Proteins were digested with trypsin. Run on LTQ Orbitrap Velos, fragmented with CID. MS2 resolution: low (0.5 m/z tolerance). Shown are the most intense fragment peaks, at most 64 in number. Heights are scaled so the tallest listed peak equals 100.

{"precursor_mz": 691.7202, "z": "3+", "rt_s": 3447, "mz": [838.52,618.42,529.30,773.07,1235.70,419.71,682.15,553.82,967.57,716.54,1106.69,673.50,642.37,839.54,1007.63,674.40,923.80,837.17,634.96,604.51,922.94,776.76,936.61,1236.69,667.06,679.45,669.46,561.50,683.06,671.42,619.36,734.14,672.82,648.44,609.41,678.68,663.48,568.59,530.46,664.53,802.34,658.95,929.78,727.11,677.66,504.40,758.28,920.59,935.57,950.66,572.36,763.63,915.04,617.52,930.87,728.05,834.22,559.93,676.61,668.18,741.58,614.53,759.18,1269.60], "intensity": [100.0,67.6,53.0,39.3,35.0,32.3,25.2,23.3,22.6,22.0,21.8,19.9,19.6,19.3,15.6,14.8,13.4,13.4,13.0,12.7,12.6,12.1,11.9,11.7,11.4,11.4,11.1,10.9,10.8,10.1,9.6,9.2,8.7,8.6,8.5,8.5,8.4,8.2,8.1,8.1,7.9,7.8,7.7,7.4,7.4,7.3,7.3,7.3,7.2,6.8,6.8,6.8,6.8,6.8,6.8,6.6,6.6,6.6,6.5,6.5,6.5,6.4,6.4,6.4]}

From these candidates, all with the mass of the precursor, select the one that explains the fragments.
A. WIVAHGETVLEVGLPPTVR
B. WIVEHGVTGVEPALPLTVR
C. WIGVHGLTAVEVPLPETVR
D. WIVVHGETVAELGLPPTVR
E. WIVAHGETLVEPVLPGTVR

(E)

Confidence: 0.99
Peak annotations: 529.30 is y5, 642.37 is y6, 741.58 is y7, 838.52 is y8, 419.71 is y8++, 967.57 is y9, 734.14 is y14++, 802.34 is y15++, 1007.63 is b9, 504.40 is b9++, 1106.69 is b10, 553.82 is b10++, 1235.70 is b11, 618.42 is b11++, 667.06 is b12++, 716.54 is b13++, 773.07 is b14++, 609.41 is b11-H2O++, 530.46 is y5 iso1, 839.54 is y8 iso1, 1236.69 is b11 iso1